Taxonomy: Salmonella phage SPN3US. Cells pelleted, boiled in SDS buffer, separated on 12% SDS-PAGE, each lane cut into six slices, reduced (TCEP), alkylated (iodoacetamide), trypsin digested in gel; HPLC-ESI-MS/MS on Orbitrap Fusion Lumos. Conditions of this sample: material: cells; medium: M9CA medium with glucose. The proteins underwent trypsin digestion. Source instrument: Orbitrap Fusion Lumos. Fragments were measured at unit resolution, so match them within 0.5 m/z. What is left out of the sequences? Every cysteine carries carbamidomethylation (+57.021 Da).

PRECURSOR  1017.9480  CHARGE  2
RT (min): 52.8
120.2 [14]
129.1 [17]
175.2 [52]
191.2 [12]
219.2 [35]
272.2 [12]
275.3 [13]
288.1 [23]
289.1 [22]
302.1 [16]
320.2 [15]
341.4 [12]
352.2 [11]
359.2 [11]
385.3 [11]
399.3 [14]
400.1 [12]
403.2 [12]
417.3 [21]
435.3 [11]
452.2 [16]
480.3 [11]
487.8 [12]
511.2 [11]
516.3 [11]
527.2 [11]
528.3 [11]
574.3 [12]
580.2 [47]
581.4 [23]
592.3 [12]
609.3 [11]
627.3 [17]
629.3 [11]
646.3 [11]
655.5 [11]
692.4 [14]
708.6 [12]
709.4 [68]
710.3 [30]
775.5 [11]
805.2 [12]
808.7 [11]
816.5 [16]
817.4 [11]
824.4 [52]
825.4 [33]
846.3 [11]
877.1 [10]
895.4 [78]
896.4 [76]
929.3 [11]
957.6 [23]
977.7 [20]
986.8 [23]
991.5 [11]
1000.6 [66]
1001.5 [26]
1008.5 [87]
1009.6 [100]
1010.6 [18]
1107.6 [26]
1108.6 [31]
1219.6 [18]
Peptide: FATEGM(ox)M(ox)QVLADEYQNR [99%]
Modifications: oxidation on M6 and oxidation on M7 | Chemical formula: C85H131N23O31S2 | Monoisotopic mass: 2033.8823 Da | Matched intensity: 42% | Cleavages seen: 10 of 16 | Precursor neutral mass: 2033.881 Da
Assigned peaks: y1 (175.2), y3 (417.3), y4 (580.2), y5 (709.4), y6 (824.4), y7 (895.4), y8 (1008.5), y9 (1107.6), b2 (219.2), b3 (320.2), y2-17 (272.2), y3-18 (399.3), y8-17 (991.5), b3-18 (302.1), a2 (191.2), y4 M+1 (581.4), y5 M+1 (710.3), y6 M+1 (825.4)